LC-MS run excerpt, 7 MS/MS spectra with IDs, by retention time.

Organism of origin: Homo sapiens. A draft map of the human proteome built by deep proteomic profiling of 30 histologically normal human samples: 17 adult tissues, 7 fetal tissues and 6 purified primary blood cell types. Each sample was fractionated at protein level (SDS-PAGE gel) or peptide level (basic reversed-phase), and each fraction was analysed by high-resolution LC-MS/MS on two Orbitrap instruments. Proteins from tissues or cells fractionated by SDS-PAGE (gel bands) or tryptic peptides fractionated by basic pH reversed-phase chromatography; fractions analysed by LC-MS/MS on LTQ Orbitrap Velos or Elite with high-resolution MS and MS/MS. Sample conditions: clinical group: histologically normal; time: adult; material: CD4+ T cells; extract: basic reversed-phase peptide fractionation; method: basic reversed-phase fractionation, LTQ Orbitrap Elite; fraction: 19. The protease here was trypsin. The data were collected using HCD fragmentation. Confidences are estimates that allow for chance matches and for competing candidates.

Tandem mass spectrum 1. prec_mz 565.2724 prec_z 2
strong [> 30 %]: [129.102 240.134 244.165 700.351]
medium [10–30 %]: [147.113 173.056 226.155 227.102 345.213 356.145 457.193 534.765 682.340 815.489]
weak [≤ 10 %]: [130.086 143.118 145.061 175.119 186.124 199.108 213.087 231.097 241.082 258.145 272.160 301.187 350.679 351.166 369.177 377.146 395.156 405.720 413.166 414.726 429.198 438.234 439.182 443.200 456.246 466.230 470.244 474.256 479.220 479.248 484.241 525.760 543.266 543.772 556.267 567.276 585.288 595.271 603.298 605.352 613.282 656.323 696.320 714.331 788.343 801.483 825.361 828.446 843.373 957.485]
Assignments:
129.102 → y1-H2O
130.086 → y1-NH3
145.061 → a1
147.113 → y1
173.056 → b1
199.108 → internal-TP
213.087 → internal-ET-H2O
226.155 → y2-H2O
227.102 → internal-PE
231.097 → internal-ET
240.134 → internal-EK-H2O
244.165 → y2
258.145 → internal-EK
345.213 → y3
350.679 → y6++
356.145 → internal-PEE
405.720 → y7-H2O++
413.166 → b3-NH3
414.726 → y7++
456.246 → y4-H2O
457.193 → internal-PEET
470.244 → y8-H2O++
474.256 → y4
479.248 → y8++
484.241 → internal-EKPE
556.267 → p-H2O++
585.288 → y5-H2O
603.298 → y5
682.340 → y6-H2O
700.351 → y6
828.446 → y7
957.485 → y8
Ranked matches:
- [Carbamyl]-EEKPEETPK - 0.99
Modifications: carbamylation on the N-terminus; Calculated monoisotopic mass: 1128.5299 Da; Taxon: Homo sapiens

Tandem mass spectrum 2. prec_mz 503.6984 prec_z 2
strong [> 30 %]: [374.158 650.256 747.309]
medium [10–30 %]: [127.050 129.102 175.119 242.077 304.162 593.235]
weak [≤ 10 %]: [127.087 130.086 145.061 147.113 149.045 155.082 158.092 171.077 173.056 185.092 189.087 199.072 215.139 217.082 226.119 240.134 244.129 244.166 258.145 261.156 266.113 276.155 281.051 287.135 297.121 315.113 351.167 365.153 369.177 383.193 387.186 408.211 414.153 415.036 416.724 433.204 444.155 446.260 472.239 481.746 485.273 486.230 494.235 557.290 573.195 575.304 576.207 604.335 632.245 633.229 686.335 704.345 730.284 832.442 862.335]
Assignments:
127.087 → internal-PG-CO
145.061 → b1
155.082 → internal-PG
158.092 → y1-NH3
175.119 → y1
242.077 → b2-H2O
287.135 → y2-NH3
297.121 → y4++
304.162 → y2
315.113 → internal-PGC[Carbamidomethyl]
365.153 → y6-H2O++
374.158 → y6++
433.204 → y3
444.155 → internal-PGC[Carbamidomethyl]E
573.195 → internal-PGC[Carbamidomethyl]EE
576.207 → y4-NH3
593.235 → y4
632.245 → y5-H2O
633.229 → y5-NH3
650.256 → y5
730.284 → y6-NH3
747.309 → y6
862.335 → y7
Ranked matches:
- [Carbamyl]-TDPGC[Carbamidomethyl]EER - 0.99
Modifications: carbamylation on the N-terminus and carbamidomethylation on C5; Calculated monoisotopic mass: 1005.3822 Da; Taxon: Homo sapiens

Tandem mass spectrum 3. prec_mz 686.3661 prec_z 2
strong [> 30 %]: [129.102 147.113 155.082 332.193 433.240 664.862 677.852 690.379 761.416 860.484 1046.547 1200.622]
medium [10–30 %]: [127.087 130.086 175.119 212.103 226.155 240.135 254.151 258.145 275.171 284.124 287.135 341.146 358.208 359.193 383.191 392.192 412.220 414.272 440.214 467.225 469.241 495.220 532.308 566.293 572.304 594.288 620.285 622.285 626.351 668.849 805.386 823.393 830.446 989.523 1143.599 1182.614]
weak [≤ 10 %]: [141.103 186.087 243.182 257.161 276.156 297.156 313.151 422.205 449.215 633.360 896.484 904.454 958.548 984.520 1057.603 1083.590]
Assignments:
127.087 → internal-GP-CO
129.102 → y1-H2O
130.086 → y1-NH3
147.113 → y1
155.082 → internal-GP
186.087 → internal-GQ
212.103 → b2-NH3
257.161 → y2-H2O
258.145 → y2-NH3
275.171 → y2
284.124 → internal-PGE
287.135 → internal-TGQ
332.193 → y3
341.146 → internal-GPGE
359.193 → internal-GTVT
383.191 → internal-PGEV
433.240 → y4
495.220 → b5-NH3
532.308 → y5
572.304 → y12++
594.288 → b6-NH3
633.360 → y6
677.852 → p-NH3++
690.379 → y7
761.416 → y8
823.393 → b9-NH3
860.484 → y9
989.523 → y10
1046.547 → y11
1143.599 → y12
1182.614 → y13-H2O
1200.622 → y13
Ranked matches:
- [Carbamyl]-KGPGEVAGTVTGQK - 0.99
Modifications: carbamylation on the N-terminus; Calculated monoisotopic mass: 1370.7154 Da; Taxon: Homo sapiens

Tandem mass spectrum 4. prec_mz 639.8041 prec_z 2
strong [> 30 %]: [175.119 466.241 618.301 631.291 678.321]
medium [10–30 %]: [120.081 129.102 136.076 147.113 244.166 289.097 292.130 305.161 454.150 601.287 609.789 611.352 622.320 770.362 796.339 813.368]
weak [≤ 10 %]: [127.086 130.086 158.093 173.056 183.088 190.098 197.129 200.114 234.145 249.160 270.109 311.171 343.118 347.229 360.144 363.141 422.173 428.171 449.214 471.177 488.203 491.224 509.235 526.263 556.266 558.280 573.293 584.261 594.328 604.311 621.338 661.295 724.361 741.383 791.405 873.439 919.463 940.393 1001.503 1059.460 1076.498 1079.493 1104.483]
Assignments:
120.081 → immonium F
158.093 → y1-NH3
173.056 → internal-DG
175.119 → y1
200.114 → b1
270.109 → internal-PDG
289.097 → internal-C[Carbamidomethyl]Q
292.130 → internal-GSF
305.161 → y2-NH3
343.118 → b2-NH3
360.144 → b2
449.214 → y4-NH3
466.241 → y4
471.177 → b3-NH3
488.203 → b3
573.293 → a4
584.261 → b4-NH3
601.287 → b4
631.291 → p-NH3++
661.295 → y6-NH3
678.321 → y6
791.405 → y7
796.339 → b6-NH3
813.368 → b6
919.463 → y8
940.393 → b8-NH3
1076.498 → a9
1079.493 → y9
1104.483 → b9
Ranked matches:
- [Carbamyl]-RC[Carbamidomethyl]QLPDGSFR - 0.99
Modifications: carbamylation on the N-terminus and carbamidomethylation on C2; Calculated monoisotopic mass: 1277.5935 Da; Taxon: Homo sapiens

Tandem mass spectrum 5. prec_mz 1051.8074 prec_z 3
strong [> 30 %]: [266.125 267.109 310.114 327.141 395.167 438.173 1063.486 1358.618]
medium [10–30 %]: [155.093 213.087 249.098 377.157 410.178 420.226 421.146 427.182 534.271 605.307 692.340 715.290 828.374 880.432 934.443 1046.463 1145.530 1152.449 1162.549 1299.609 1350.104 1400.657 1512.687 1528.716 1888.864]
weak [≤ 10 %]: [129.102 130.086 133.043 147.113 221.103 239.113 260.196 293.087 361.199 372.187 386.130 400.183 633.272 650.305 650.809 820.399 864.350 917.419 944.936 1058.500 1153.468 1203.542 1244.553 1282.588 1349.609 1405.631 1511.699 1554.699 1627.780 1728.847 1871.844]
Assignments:
129.102 → y1-H2O
130.086 → y1-NH3
133.043 → immonium C(cam)
147.113 → y1
213.087 → internal-PD
221.103 → internal-TH-H2O
239.113 → internal-TH
260.196 → y2
266.125 → internal-HQ
310.114 → b2
410.178 → a3
420.226 → y3
421.146 → b3-NH3
427.182 → internal-PDVD
438.173 → b3
534.271 → y4
605.307 → y5
633.272 → b11++
650.305 → y11++
650.809 → y11++ isotope
692.340 → y6
820.399 → y7
864.350 → b7
917.419 → y8-NH3
934.443 → y8
944.936 → y16++
1046.463 → y9-NH3
1058.500 → y18++
1063.486 → y9
1145.530 → y20++
1152.449 → b10
1162.549 → y10
1282.588 → y11-NH3
1299.609 → y11
1349.609 → y24-H2O++
1350.104 → y24-NH3++
1358.618 → y24++
1400.657 → y12
1511.699 → y13-NH3
1528.716 → y13
1627.780 → y14
1728.847 → y15
1871.844 → y16-NH3
1888.864 → y16
Ranked matches:
- [Carbamyl]-EHQPDVDSSNIC[Carbamidomethyl]TVQTHVENQSANC[Carbamidomethyl]LK - 0.99
Modifications: carbamylation on the N-terminus, carbamidomethylation on C12 and carbamidomethylation on C25; Calculated monoisotopic mass: 3152.3887 Da; Taxon: Homo sapiens

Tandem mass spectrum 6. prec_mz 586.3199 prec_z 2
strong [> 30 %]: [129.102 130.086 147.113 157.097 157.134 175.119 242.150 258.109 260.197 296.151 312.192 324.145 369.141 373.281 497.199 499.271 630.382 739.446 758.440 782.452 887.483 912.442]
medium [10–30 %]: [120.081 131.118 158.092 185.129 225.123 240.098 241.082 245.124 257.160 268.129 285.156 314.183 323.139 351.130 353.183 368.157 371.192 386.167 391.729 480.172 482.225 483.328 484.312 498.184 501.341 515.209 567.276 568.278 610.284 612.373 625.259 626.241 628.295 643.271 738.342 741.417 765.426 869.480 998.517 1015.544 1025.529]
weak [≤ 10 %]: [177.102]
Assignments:
129.102 → a1
130.086 → y1-NH3
147.113 → y1
157.097 → b1
240.098 → internal-QE-H2O
242.150 → internal-QL
257.160 → a2
258.109 → internal-QE
260.197 → y2
268.129 → b2-NH3
285.156 → b2
353.183 → internal-EQL-H2O
368.157 → internal-QEQ-H2O
371.192 → internal-EQL
373.281 → y3
386.167 → internal-QEQ
483.328 → y4-H2O
484.312 → y4-NH3
499.271 → y8-H2O++
501.341 → y4
515.209 → internal-QEQE
612.373 → y5-H2O
630.382 → y5
741.417 → y6-NH3
758.440 → y6
869.480 → y7-H2O
887.483 → y7
912.442 → b7
998.517 → y8-NH3
1015.544 → y8
1025.529 → b8
Ranked matches:
- [Carbamyl]-LQEQEQLLK - 0.99
Modifications: carbamylation on the N-terminus; Calculated monoisotopic mass: 1170.6245 Da; Taxon: Homo sapiens

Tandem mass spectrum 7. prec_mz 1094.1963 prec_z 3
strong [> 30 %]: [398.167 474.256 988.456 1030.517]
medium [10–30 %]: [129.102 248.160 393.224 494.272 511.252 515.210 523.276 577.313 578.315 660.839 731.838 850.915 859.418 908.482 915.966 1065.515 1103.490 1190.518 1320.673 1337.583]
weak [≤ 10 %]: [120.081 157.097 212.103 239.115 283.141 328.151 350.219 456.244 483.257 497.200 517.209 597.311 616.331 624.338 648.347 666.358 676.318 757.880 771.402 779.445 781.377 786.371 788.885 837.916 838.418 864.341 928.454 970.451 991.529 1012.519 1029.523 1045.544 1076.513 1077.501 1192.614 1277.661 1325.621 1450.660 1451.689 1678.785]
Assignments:
120.081 → immonium F
129.102 → a1
157.097 → b1
212.103 → internal-PN
239.115 → internal-HT
248.160 → y2
283.141 → internal-PNA
328.151 → internal-PET
393.224 → b3
398.167 → internal-PNAD
456.244 → y4-H2O
474.256 → y4
494.272 → b4
511.252 → internal-PNADL
515.210 → internal-PSQSD
523.276 → b9++
577.313 → b5-H2O
624.338 → internal-PNADLL
648.347 → b6-H2O
660.839 → b11++
666.358 → b6
676.318 → y6
757.880 → b13-NH3++
779.445 → b7
786.371 → y7-H2O
850.915 → b15-NH3++
859.418 → b15++
908.482 → b8
915.966 → b16++
970.451 → y9-H2O
988.456 → y9
1045.544 → b9
1103.490 → y10
1190.518 → y11
1192.614 → b10
1320.673 → b11
1337.583 → y12
1450.660 → y13
1678.785 → y15
Ranked matches:
- [Carbamyl]-LVHTTAIEHFQPNADLLFSDPSQSDPETK - 0.99
Modifications: carbamylation on the N-terminus; Calculated monoisotopic mass: 3279.5684 Da; Taxon: Homo sapiens